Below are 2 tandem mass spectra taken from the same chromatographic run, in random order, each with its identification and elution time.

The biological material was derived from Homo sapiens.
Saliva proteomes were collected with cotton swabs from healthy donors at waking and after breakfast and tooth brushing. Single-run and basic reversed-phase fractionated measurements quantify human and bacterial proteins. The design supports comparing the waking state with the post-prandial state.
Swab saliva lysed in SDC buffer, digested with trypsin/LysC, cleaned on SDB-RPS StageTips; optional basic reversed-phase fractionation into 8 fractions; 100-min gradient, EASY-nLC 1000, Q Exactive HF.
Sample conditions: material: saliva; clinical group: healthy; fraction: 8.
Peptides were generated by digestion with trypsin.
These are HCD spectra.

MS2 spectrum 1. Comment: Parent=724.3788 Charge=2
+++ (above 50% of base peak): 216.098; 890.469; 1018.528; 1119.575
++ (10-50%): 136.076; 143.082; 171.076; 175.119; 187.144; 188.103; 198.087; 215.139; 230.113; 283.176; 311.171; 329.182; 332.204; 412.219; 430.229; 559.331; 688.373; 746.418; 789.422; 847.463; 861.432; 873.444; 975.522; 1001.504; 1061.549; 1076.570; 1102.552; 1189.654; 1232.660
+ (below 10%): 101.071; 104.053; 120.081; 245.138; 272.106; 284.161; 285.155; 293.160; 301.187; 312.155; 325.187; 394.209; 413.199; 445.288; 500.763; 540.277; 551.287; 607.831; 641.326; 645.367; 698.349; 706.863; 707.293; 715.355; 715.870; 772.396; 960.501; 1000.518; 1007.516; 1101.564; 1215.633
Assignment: NTLTQTTENLR[+0.9840]R
ID confidence: confident
Ion assignments:
  1119.575 y9+
  216.098 b2+
  890.469 y7+
  1018.528 y8+
  188.103 a2+
  175.119 y1+
  789.422 y6+
  311.171 b3-H2O+
  198.087 b2-H2O+
  329.182 b3+
  1102.552 y9-NH3+
  1232.660 y10+
  430.229 b4+
  1001.504 y8-NH3+
  412.219 b4-H2O+
  688.373 y5+
  559.331 y4+
  215.139 internal TL
  873.444 y7-NH3+
  187.144 internal TL-CO
  332.204 y2+
  230.113 internal TQ
  1000.518 y8-H2O+
  301.187 a3+
  772.396 y6-NH3+
  1215.633 y10-NH3+
  445.288 y3+
  500.763 y8-H2O++
  1101.564 y9-H2O+
  101.071 immonium Q
  551.287 y9-H2O++
  312.155 b3-NH3+
  641.326 b6-H2O+
  540.277 b5-H2O+
  715.870 p-NH3++
  607.831 y10-H2O++
  413.199 b4-NH3+
Eluted at 50.8 min

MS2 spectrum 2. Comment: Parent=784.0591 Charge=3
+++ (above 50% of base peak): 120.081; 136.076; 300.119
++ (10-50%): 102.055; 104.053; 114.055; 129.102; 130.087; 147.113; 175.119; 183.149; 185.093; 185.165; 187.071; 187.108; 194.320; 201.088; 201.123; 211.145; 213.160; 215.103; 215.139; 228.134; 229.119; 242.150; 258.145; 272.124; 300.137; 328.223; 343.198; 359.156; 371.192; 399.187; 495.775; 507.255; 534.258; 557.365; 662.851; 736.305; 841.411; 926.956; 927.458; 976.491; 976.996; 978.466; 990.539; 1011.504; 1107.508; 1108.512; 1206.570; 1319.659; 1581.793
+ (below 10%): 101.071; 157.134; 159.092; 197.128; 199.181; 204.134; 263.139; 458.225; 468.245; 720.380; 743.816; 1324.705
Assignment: [+42.0106]-AADVVGDVYVLVEHPFEYTGK
ID confidence: confident
Ion assignments:
  300.119 b3+
  120.081 immonium F
  136.076 immonium Y
  187.071 internal AD
  399.187 b4+
  1206.570 y10+
  272.124 a3+
  185.093 b2+
  187.108 y2-NH3+
  841.411 y7+
  371.192 a4+
  927.458 y16++ 13C
  1319.659 y11+
  147.113 y1+
  978.466 y8+
  201.123 internal VE-CO
  129.102 y1-H2O+
  1108.512 y9+ 13C
  130.087 y1-NH3+
  114.055 b1+
  926.956 y16++
  1107.508 y9+
  976.996 y17++ 13C
  215.103 internal DV
  229.119 internal VE
  185.165 internal VL-CO
  102.055 immonium E
  213.160 internal VL
  1581.793 y13+
  976.491 y17++
  204.134 y2+
  468.245 y4+
  263.139 internal VY
Eluted at 98.6 min